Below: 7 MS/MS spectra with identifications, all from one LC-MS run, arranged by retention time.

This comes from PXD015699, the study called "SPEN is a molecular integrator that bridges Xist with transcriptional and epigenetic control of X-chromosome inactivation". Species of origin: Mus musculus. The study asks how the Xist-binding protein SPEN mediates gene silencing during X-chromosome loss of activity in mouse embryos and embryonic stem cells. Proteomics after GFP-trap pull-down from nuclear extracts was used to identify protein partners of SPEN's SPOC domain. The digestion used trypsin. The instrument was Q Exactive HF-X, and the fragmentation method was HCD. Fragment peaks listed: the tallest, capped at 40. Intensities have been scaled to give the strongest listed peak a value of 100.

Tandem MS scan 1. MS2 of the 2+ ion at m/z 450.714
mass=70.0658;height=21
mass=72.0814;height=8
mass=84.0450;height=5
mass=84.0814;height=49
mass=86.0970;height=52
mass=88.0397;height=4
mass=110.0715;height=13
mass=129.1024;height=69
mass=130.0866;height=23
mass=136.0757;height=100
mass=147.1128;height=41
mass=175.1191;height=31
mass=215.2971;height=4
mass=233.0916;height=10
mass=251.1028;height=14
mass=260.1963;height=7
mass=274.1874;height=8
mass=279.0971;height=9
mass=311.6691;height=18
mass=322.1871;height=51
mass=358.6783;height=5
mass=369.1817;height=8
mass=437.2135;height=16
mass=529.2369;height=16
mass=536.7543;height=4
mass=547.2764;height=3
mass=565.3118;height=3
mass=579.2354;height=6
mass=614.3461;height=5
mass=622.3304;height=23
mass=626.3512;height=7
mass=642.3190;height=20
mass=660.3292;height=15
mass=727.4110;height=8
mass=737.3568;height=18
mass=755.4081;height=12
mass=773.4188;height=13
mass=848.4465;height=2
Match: YDGKDFR (0.99)
Share of listed intensity explained: 49%
Ion assignments:
mass=70.0658;height=21 (unknown)
mass=72.0814;height=8 (unknown)
mass=84.0450;height=5 (unknown)
mass=84.0814;height=49 (K-NH3 immonium)
mass=86.0970;height=52 (unknown)
mass=88.0397;height=4 (D immonium)
mass=110.0715;height=13 (unknown)
mass=129.1024;height=69 (unknown)
mass=130.0866;height=23 (unknown)
mass=136.0757;height=100 (Y immonium)
mass=147.1128;height=41 (unknown)
mass=175.1191;height=31 (y1)
mass=215.2971;height=4 (unknown)
mass=233.0916;height=10 (unknown)
mass=251.1028;height=14 (a2)
mass=260.1963;height=7 (unknown)
mass=274.1874;height=8 (unknown)
mass=279.0971;height=9 (b2)
mass=311.6691;height=18 (y5^2)
mass=322.1871;height=51 (y2)
mass=358.6783;height=5 (unknown)
mass=369.1817;height=8 (y6^2)
mass=437.2135;height=16 (y3)
mass=529.2369;height=16 (unknown)
mass=536.7543;height=4 (unknown)
mass=547.2764;height=3 (unknown)
mass=565.3118;height=3 (y4)
mass=579.2354;height=6 (b5)
mass=614.3461;height=5 (unknown)
mass=622.3304;height=23 (y5)
mass=626.3512;height=7 (unknown)
mass=642.3190;height=20 (unknown)
mass=660.3292;height=15 (unknown)
mass=727.4110;height=8 (unknown)
mass=737.3568;height=18 (y6)
mass=755.4081;height=12 (unknown)
mass=773.4188;height=13 (unknown)
mass=848.4465;height=2 (unknown)

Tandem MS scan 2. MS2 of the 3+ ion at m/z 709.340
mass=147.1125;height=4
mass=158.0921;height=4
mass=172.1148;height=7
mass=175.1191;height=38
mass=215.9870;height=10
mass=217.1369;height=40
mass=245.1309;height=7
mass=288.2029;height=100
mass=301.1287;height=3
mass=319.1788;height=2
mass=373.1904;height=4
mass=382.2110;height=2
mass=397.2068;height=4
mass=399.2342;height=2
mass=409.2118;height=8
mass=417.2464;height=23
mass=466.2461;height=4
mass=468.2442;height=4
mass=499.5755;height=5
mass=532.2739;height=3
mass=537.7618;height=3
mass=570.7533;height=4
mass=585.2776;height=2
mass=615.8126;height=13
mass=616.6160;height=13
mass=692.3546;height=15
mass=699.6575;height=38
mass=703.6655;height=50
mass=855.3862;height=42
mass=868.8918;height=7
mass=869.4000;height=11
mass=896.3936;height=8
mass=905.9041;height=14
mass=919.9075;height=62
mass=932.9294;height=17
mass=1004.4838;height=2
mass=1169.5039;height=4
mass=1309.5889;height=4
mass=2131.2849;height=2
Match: MIQQEHERQEREDELR (0.99)
Share of listed intensity explained: 73%
Protein: CLK4-associating serine/arginine rich protein (Clasrp, Q8CFC7)
Ion assignments:
mass=147.1125;height=4 (unknown)
mass=158.0921;height=4 (y1-NH3)
mass=172.1148;height=7 (unknown)
mass=175.1191;height=38 (y1)
mass=215.9870;height=10 (unknown)
mass=217.1369;height=40 (a2)
mass=245.1309;height=7 (b2)
mass=288.2029;height=100 (y2)
mass=301.1287;height=3 (unknown)
mass=319.1788;height=2 (unknown)
mass=373.1904;height=4 (b3)
mass=382.2110;height=2 (unknown)
mass=397.2068;height=4 (unknown)
mass=399.2342;height=2 (y3-H2O)
mass=409.2118;height=8 (y6^2)
mass=417.2464;height=23 (y3)
mass=466.2461;height=4 (unknown)
mass=468.2442;height=4 (unknown)
mass=499.5755;height=5 (unknown)
mass=532.2739;height=3 (y4)
mass=537.7618;height=3 (y8^2)
mass=570.7533;height=4 (unknown)
mass=585.2776;height=2 (y13^3)
mass=615.8126;height=13 (y9^2)
mass=616.6160;height=13 (unknown)
mass=692.3546;height=15 (unknown)
mass=699.6575;height=38 (unknown)
mass=703.6655;height=50 (parent-NH3^3)
mass=855.3862;height=42 (b13^2)
mass=868.8918;height=7 (unknown)
mass=869.4000;height=11 (unknown)
mass=896.3936;height=8 (b7)
mass=905.9041;height=14 (unknown)
mass=919.9075;height=62 (b14^2)
mass=932.9294;height=17 (y14-NH3^2)
mass=1004.4838;height=2 (unknown)
mass=1169.5039;height=4 (unknown)
mass=1309.5889;height=4 (b10)
mass=2131.2849;height=2 (unknown)

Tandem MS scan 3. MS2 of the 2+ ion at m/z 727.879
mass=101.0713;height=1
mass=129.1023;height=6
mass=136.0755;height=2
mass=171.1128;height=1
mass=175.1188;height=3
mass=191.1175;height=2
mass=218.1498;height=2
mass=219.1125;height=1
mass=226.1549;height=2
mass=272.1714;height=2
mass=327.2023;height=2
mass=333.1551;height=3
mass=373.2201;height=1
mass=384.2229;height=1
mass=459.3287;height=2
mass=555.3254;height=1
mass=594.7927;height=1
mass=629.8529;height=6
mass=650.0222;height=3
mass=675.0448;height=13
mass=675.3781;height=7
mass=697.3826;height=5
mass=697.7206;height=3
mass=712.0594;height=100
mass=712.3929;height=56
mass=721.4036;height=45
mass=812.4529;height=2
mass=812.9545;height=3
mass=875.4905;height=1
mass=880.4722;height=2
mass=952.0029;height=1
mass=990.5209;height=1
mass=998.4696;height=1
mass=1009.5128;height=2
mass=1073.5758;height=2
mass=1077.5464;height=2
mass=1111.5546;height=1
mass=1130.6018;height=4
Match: AFNLEKQNHTPR (0.90)
Share of listed intensity explained: 6%
Protein: Non-POU domain-containing octamer-binding protein (Nono, Q99K48)
Ion assignments:
mass=101.0713;height=1 (Q immonium)
mass=129.1023;height=6 (unknown)
mass=136.0755;height=2 (unknown)
mass=171.1128;height=1 (unknown)
mass=175.1188;height=3 (y1)
mass=191.1175;height=2 (a2)
mass=218.1498;height=2 (unknown)
mass=219.1125;height=1 (b2)
mass=226.1549;height=2 (unknown)
mass=272.1714;height=2 (y2)
mass=327.2023;height=2 (unknown)
mass=333.1551;height=3 (b3)
mass=373.2201;height=1 (y3)
mass=384.2229;height=1 (unknown)
mass=459.3287;height=2 (unknown)
mass=555.3254;height=1 (unknown)
mass=594.7927;height=1 (unknown)
mass=629.8529;height=6 (unknown)
mass=650.0222;height=3 (unknown)
mass=675.0448;height=13 (unknown)
mass=675.3781;height=7 (unknown)
mass=697.3826;height=5 (unknown)
mass=697.7206;height=3 (unknown)
mass=712.0594;height=100 (unknown)
mass=712.3929;height=56 (unknown)
mass=721.4036;height=45 (unknown)
mass=812.4529;height=2 (unknown)
mass=812.9545;height=3 (unknown)
mass=875.4905;height=1 (unknown)
mass=880.4722;height=2 (y7)
mass=952.0029;height=1 (unknown)
mass=990.5209;height=1 (unknown)
mass=998.4696;height=1 (unknown)
mass=1009.5128;height=2 (y8)
mass=1073.5758;height=2 (unknown)
mass=1077.5464;height=2 (unknown)
mass=1111.5546;height=1 (unknown)
mass=1130.6018;height=4 (unknown)

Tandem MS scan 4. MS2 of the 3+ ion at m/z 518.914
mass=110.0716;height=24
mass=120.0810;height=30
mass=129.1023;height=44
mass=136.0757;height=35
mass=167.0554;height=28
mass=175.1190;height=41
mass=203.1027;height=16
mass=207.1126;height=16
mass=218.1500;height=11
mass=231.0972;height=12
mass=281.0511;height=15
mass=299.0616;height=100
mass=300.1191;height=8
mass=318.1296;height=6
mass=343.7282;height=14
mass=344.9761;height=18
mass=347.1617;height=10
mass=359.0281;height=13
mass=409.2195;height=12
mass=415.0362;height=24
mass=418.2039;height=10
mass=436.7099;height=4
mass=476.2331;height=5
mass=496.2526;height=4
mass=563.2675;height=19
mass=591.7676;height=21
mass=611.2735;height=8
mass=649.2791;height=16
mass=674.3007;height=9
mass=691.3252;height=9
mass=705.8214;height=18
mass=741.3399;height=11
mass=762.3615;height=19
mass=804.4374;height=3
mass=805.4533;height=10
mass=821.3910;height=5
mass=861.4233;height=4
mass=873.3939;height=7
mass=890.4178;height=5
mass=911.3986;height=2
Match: YASETLQAQSEEAK (0.90)
Share of listed intensity explained: 29%
Protein: Pre-mRNA-splicing factor ISY1 homolog (Isy1, Q69ZQ2)
Ion assignments:
mass=110.0716;height=24 (unknown)
mass=120.0810;height=30 (unknown)
mass=129.1023;height=44 (y1-H2O)
mass=136.0757;height=35 (Y immonium)
mass=167.0554;height=28 (unknown)
mass=175.1190;height=41 (unknown)
mass=203.1027;height=16 (unknown)
mass=207.1126;height=16 (a2)
mass=218.1500;height=11 (y2)
mass=231.0972;height=12 (unknown)
mass=281.0511;height=15 (unknown)
mass=299.0616;height=100 (unknown)
mass=300.1191;height=8 (internal SET-H2O)
mass=318.1296;height=6 (internal SET)
mass=343.7282;height=14 (unknown)
mass=344.9761;height=18 (unknown)
mass=347.1617;height=10 (unknown)
mass=359.0281;height=13 (unknown)
mass=409.2195;height=12 (unknown)
mass=415.0362;height=24 (unknown)
mass=418.2039;height=10 (unknown)
mass=436.7099;height=4 (y8-H2O^2)
mass=476.2331;height=5 (y4)
mass=496.2526;height=4 (unknown)
mass=563.2675;height=19 (y5)
mass=591.7676;height=21 (unknown)
mass=611.2735;height=8 (unknown)
mass=649.2791;height=16 (unknown)
mass=674.3007;height=9 (y6-NH3)
mass=691.3252;height=9 (y6)
mass=705.8214;height=18 (unknown)
mass=741.3399;height=11 (unknown)
mass=762.3615;height=19 (y7)
mass=804.4374;height=3 (unknown)
mass=805.4533;height=10 (unknown)
mass=821.3910;height=5 (unknown)
mass=861.4233;height=4 (unknown)
mass=873.3939;height=7 (y8-NH3)
mass=890.4178;height=5 (y8)
mass=911.3986;height=2 (unknown)

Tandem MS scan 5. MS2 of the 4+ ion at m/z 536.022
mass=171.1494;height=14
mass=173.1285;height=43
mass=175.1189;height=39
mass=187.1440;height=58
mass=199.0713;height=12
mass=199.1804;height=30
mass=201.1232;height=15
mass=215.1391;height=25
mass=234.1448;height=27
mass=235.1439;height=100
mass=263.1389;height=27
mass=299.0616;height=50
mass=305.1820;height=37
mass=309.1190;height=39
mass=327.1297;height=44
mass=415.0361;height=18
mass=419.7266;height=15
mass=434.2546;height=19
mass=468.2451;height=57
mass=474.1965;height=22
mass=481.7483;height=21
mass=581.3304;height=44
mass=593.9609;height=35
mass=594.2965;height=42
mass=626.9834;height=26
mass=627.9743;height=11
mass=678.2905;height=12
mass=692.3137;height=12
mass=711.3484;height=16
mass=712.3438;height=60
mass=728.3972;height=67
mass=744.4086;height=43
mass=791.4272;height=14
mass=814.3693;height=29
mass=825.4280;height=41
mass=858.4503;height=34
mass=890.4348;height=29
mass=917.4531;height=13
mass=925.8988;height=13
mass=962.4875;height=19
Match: YVVSGSKDETIHIYDMKR (0.90)
Share of listed intensity explained: 36%
Protein: p21-activated protein kinase-interacting protein 1 (Pak1ip1, Q9DCE5)
Ion assignments:
mass=171.1494;height=14 (unknown)
mass=173.1285;height=43 (unknown)
mass=175.1189;height=39 (y1)
mass=187.1440;height=58 (unknown)
mass=199.0713;height=12 (unknown)
mass=199.1804;height=30 (unknown)
mass=201.1232;height=15 (unknown)
mass=215.1391;height=25 (unknown)
mass=234.1448;height=27 (unknown)
mass=235.1439;height=100 (a2)
mass=263.1389;height=27 (b2)
mass=299.0616;height=50 (unknown)
mass=305.1820;height=37 (unknown)
mass=309.1190;height=39 (unknown)
mass=327.1297;height=44 (unknown)
mass=415.0361;height=18 (unknown)
mass=419.7266;height=15 (unknown)
mass=434.2546;height=19 (y3)
mass=468.2451;height=57 (unknown)
mass=474.1965;height=22 (unknown)
mass=481.7483;height=21 (y7^2)
mass=581.3304;height=44 (unknown)
mass=593.9609;height=35 (y15^3)
mass=594.2965;height=42 (y15^3 13C)
mass=626.9834;height=26 (y16^3)
mass=627.9743;height=11 (unknown)
mass=678.2905;height=12 (unknown)
mass=692.3137;height=12 (unknown)
mass=711.3484;height=16 (unknown)
mass=712.3438;height=60 (y5)
mass=728.3972;height=67 (unknown)
mass=744.4086;height=43 (unknown)
mass=791.4272;height=14 (unknown)
mass=814.3693;height=29 (unknown)
mass=825.4280;height=41 (y6)
mass=858.4503;height=34 (unknown)
mass=890.4348;height=29 (y15^2)
mass=917.4531;height=13 (unknown)
mass=925.8988;height=13 (unknown)
mass=962.4875;height=19 (y7)

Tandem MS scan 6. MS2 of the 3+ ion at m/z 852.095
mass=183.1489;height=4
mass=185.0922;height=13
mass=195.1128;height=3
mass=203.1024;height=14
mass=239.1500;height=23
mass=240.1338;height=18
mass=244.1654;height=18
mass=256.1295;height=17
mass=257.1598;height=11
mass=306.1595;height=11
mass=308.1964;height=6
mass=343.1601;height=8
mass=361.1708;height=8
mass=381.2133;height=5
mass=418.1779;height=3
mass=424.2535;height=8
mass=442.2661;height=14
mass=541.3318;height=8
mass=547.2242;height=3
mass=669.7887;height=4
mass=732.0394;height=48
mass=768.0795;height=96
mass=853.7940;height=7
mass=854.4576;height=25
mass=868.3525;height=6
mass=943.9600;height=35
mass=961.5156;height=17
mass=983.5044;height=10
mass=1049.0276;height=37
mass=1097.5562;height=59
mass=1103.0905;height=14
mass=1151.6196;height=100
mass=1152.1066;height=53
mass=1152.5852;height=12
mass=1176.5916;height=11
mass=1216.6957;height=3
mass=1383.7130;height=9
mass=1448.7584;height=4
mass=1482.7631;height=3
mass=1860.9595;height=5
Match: TTASPPIPVRPVPQSSASNSQCSSR (0.90)
Share of listed intensity explained: 29%
Protein: Proline/serine-rich coiled-coil protein 1 (Psrc1, Q9D0P7)
Ion assignments:
mass=183.1489;height=4 (unknown)
mass=185.0922;height=13 (b2-H2O)
mass=195.1128;height=3 (unknown)
mass=203.1024;height=14 (b2)
mass=239.1500;height=23 (unknown)
mass=240.1338;height=18 (unknown)
mass=244.1654;height=18 (unknown)
mass=256.1295;height=17 (b3-H2O)
mass=257.1598;height=11 (unknown)
mass=306.1595;height=11 (unknown)
mass=308.1964;height=6 (internal PPI)
mass=343.1601;height=8 (b4-H2O)
mass=361.1708;height=8 (b4)
mass=381.2133;height=5 (unknown)
mass=418.1779;height=3 (unknown)
mass=424.2535;height=8 (unknown)
mass=442.2661;height=14 (unknown)
mass=541.3318;height=8 (unknown)
mass=547.2242;height=3 (unknown)
mass=669.7887;height=4 (y13^2)
mass=732.0394;height=48 (unknown)
mass=768.0795;height=96 (unknown)
mass=853.7940;height=7 (unknown)
mass=854.4576;height=25 (unknown)
mass=868.3525;height=6 (y8)
mass=943.9600;height=35 (y18^2)
mass=961.5156;height=17 (unknown)
mass=983.5044;height=10 (unknown)
mass=1049.0276;height=37 (y20^2)
mass=1097.5562;height=59 (y21^2)
mass=1103.0905;height=14 (unknown)
mass=1151.6196;height=100 (unknown)
mass=1152.1066;height=53 (unknown)
mass=1152.5852;height=12 (unknown)
mass=1176.5916;height=11 (y23^2)
mass=1216.6957;height=3 (b12)
mass=1383.7130;height=9 (unknown)
mass=1448.7584;height=4 (unknown)
mass=1482.7631;height=3 (unknown)
mass=1860.9595;height=5 (unknown)

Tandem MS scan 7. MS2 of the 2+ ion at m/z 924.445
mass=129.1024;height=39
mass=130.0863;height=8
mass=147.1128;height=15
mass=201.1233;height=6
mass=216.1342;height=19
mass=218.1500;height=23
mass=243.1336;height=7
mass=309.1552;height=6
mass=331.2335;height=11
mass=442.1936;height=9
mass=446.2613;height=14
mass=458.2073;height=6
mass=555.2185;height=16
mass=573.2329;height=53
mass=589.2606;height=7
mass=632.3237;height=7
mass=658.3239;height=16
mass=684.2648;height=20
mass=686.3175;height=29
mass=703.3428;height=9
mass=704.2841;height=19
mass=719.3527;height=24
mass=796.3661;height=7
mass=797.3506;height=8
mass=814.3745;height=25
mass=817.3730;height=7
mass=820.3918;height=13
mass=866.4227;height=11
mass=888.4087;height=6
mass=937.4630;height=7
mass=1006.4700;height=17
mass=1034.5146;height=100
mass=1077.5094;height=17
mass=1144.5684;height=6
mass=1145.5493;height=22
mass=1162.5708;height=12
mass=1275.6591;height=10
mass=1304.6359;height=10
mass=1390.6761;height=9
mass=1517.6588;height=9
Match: (pyro)-QMSKDIQPAFSADDIAK (0.99)
Share of listed intensity explained: 79%
Protein: DNA replication licensing factor MCM3 (Mcm3, P25206)
Ion assignments:
mass=129.1024;height=39 (y1-H2O)
mass=130.0863;height=8 (y1-NH3)
mass=147.1128;height=15 (y1)
mass=201.1233;height=6 (y2-NH3)
mass=216.1342;height=19 (internal SK)
mass=218.1500;height=23 (y2)
mass=243.1336;height=7 (unknown)
mass=309.1552;height=6 (unknown)
mass=331.2335;height=11 (y3)
mass=442.1936;height=9 (unknown)
mass=446.2613;height=14 (y4)
mass=458.2073;height=6 (b4)
mass=555.2185;height=16 (b5-H2O)
mass=573.2329;height=53 (b5)
mass=589.2606;height=7 (internal PAFSAD)
mass=632.3237;height=7 (y6)
mass=658.3239;height=16 (a6)
mass=684.2648;height=20 (unknown)
mass=686.3175;height=29 (b6)
mass=703.3428;height=9 (unknown)
mass=704.2841;height=19 (unknown)
mass=719.3527;height=24 (y7)
mass=796.3661;height=7 (b7-H2O)
mass=797.3506;height=8 (b7-NH3)
mass=814.3745;height=25 (b7)
mass=817.3730;height=7 (unknown)
mass=820.3918;height=13 (unknown)
mass=866.4227;height=11 (y8)
mass=888.4087;height=6 (unknown)
mass=937.4630;height=7 (y9)
mass=1006.4700;height=17 (unknown)
mass=1034.5146;height=100 (y10)
mass=1077.5094;height=17 (unknown)
mass=1144.5684;height=6 (y11-H2O)
mass=1145.5493;height=22 (y11-NH3)
mass=1162.5708;height=12 (y11)
mass=1275.6591;height=10 (y12)
mass=1304.6359;height=10 (unknown)
mass=1390.6761;height=9 (y13)
mass=1517.6588;height=9 (b14)